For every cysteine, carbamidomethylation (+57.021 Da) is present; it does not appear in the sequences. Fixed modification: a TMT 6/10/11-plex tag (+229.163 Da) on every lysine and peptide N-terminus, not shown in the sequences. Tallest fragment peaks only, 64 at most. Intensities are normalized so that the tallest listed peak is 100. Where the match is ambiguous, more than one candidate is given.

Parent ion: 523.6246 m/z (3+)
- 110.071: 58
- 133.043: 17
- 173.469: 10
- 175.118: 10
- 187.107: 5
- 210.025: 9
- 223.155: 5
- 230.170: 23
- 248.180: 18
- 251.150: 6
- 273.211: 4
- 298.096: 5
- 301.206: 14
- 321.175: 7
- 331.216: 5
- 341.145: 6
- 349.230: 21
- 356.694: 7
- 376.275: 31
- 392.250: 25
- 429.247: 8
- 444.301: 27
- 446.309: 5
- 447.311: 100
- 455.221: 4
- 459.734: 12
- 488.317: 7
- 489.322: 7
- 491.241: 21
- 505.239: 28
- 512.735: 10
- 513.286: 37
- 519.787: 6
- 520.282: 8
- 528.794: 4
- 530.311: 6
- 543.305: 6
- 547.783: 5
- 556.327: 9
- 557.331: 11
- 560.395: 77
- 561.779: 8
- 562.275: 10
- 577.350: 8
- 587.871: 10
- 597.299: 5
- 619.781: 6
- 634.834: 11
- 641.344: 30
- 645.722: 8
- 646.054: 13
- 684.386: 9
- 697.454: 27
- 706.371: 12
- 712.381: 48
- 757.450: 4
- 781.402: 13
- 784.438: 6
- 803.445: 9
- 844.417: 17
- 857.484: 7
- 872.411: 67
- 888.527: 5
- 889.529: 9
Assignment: APDQACHLAK, near certain
Modifications: only the fixed ones; Chemical formula: C62[13C]8H115N17[15N]2O19S; Mass error: -1.7 ppm; Observed mass: 1567.852 Da
Annotation: {"376.275": "y1", "447.311": "y2", "560.395": "y3", "697.454": "y4", "349.230": "y4^2+", "857.484": "y5", "429.247": "y5^2+", "528.794": "y7^2+", "634.834": "y9^2+", "301.206": "b1", "513.286": "b3", "641.344": "b4", "712.381": "b5", "872.411": "b6", "505.239": "b7^2+", "561.779": "b8^2+", "597.299": "b9^2+", "520.282": "y7-NH3^2+", "273.211": "a1", "684.386": "a5", "844.417": "a6", "223.155": "internal HL-CO", "251.150": "internal HL", "298.096": "internal CH", "341.145": "internal PDQ", "110.071": "immonium H", "133.043": "immonium C(cam)", "230.170": "cleaved tag", "562.275": "b8^2+ M+1"}

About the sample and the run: Material from Thermochaetoides thermophila was analysed. The sample: strain: CGMCC 3.17990; material: mycelium; medium: CCM medium; time: 3 days growth; temperature: 30, 50 and 55 °C mixed in one TMT set; fraction: 2. Enzyme used for proteolysis: trypsin. For these measurements the instrument was Q Exactive Plus and fragmentation was done by HCD.